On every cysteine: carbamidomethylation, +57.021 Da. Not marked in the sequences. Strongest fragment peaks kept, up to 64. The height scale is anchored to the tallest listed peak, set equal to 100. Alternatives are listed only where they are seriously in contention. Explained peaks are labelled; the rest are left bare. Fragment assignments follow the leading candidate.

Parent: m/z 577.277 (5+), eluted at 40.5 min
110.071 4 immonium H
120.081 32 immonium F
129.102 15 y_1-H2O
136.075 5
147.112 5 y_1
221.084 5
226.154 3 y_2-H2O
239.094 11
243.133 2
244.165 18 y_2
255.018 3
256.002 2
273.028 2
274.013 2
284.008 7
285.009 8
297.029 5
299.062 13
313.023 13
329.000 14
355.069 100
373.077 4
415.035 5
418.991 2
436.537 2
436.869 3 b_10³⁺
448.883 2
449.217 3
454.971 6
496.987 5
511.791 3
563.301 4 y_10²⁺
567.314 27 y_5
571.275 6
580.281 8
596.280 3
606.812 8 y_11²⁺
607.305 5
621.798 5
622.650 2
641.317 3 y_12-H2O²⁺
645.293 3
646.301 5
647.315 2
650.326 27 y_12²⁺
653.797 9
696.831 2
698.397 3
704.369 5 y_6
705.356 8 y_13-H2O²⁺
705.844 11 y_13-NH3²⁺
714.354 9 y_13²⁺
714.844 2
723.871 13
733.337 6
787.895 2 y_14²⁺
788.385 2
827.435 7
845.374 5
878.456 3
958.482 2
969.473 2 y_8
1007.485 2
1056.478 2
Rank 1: [+42.0106]-MKRLEEM[+15.9949]SNMFQSSGVQHHPPEPK - speculative; else [+42.0106]-M[+15.9949]KRLEEMSNMFQSSGVQHHPPEPK - speculative; else [+42.0106]-MKRLEEMSNM[+15.9949]FQSSGVQHHPPEPK - speculative
Localization is not certain.
Protein match: StAR-related lipid transfer protein 7, mitochondrial (STARD7, Q9NQZ5); Protein positions: 102-125; Species: Homo sapiens; Precursor neutral mass: 2881.349 Da

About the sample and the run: organism=Homo sapiens. MS2 fragmentation method: HCD.